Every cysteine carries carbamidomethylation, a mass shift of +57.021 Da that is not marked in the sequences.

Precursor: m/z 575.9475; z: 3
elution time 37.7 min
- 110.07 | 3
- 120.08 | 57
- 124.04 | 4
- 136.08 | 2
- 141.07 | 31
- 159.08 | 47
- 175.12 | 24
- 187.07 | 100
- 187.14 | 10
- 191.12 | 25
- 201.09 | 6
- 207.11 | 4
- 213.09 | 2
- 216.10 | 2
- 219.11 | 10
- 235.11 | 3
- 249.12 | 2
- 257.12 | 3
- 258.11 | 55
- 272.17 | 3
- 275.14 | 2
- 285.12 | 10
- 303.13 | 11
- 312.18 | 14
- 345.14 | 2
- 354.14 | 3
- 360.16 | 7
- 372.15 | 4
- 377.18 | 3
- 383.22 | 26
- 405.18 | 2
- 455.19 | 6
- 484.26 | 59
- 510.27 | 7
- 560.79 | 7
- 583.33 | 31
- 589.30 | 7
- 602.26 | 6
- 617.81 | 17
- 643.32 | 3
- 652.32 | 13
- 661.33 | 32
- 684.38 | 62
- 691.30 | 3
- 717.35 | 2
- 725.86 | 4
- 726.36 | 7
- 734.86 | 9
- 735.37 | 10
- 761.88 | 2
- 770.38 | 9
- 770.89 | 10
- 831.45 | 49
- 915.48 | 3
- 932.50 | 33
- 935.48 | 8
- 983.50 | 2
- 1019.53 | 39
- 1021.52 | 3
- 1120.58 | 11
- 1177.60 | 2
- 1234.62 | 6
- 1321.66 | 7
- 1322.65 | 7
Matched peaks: [(175.12, "y1 +R"), (312.18, "y2 +H"), (383.22, "y3 +A"), (484.26, "y4 +T"), (583.33, "y5 +V"), (684.38, "y6 +T"), (831.45, "y7 +F"), (932.50, "y8 +T"), (1019.53, "y9 +S"), (510.27, "y9^2"), (1120.58, "y10 +T"), (560.79, "y10^2"), (1177.60, "y11 +G"), (589.30, "y11^2"), (1234.62, "y12 +G"), (617.81, "y12^2"), (1321.66, "y13 +S"), (661.33, "y13^2"), (734.86, "y14^2 +F"), (770.38, "y15^2 +A"), (187.07, "b2 +GE"), (258.11, "b3 +A"), (405.18, "b4 +F"), (652.32, "y13-H2O^2"), (725.86, "y14-H2O^2"), (726.36, "y14-NH3^2"), (761.88, "y15-NH3^2"), (159.08, "a2"), (377.18, "a4"), (191.12, "AF-CO internal"), (201.09, "EA internal"), (207.11, "FS-CO internal"), (216.10, "GGT internal"), (219.11, "AF internal"), (235.11, "FS internal"), (249.12, "TF internal"), (303.13, "SGGT internal"), (110.07, "Imm-H"), (120.08, "Imm-F"), (735.37, "y14^2+i"), (770.89, "y15^2+i")]
Candidate: GEAFSGGTSTFTVTAHR (99%)
Modified residues: none
Chemical formula: C74H112N22O26
Monoisotopic mass: 1724.8118 Da
Explained intensity: 87%
Bond coverage: 15 of 16
From protein: Transmembrane protein 25 (TMEM25, Q86YD3)
Measured neutral mass: 1724.821 Da

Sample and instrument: Source species: Homo sapiens. For these spectra the fragmentation method was HCD.